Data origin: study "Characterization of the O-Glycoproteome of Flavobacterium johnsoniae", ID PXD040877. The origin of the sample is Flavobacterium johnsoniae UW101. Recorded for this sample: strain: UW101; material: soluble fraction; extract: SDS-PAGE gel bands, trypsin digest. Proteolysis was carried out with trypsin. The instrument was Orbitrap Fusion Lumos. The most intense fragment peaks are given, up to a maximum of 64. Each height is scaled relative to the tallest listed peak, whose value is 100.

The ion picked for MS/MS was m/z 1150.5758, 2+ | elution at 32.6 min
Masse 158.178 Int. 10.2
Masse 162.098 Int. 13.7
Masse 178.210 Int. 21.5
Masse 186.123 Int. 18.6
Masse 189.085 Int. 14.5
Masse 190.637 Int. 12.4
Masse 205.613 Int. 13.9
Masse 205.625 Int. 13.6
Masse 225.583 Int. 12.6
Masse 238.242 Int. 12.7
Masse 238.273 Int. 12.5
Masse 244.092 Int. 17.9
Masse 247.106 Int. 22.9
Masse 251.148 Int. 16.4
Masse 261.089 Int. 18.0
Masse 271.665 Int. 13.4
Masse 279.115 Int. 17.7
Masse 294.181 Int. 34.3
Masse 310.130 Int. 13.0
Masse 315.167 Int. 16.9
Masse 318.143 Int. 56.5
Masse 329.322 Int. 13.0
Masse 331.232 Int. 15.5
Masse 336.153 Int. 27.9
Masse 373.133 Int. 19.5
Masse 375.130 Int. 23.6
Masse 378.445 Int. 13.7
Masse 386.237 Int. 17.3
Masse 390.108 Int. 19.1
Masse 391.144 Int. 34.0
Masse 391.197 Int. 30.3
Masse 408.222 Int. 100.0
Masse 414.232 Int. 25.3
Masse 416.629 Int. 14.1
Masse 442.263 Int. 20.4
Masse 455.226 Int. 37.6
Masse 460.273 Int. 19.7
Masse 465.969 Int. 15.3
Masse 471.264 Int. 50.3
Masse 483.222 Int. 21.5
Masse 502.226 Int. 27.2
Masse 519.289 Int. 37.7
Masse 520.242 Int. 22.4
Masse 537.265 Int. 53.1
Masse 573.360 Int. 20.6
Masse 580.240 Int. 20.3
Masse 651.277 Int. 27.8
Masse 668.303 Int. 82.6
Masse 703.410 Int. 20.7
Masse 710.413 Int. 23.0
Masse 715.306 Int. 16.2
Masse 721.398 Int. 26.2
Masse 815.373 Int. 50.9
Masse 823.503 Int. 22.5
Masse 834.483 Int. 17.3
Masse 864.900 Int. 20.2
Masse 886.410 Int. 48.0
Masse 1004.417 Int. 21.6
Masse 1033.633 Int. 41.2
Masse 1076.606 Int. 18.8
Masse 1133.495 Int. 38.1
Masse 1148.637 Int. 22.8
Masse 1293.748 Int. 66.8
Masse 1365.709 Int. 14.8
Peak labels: y3 331.232, y4 460.273, y5 573.360, y6 710.413, y7 823.503, y9 1033.633, y11 1293.748, b2 189.085, b4 391.144, y4-H2O 442.263, b4-H2O 373.133
Ranked matches:
* STSDVDGC[Carbamidomethyl]GKPYPILHLELAK: fairly high
PTMs: carbamidomethylation on C8; Theoretical neutral mass: 2299.1518 Da; Explained intensity: 18%; Source protein: GCN5-related N-acetyltransferase (Fjoh_4609, A5FB15); Species: Flavobacterium johnsoniae; Observed mass: 2299.137 Da; Residues whose order the peaks leave open: S1-T2, S3-D4, V5-K10, P11-Y12, P13-I14, L19-K21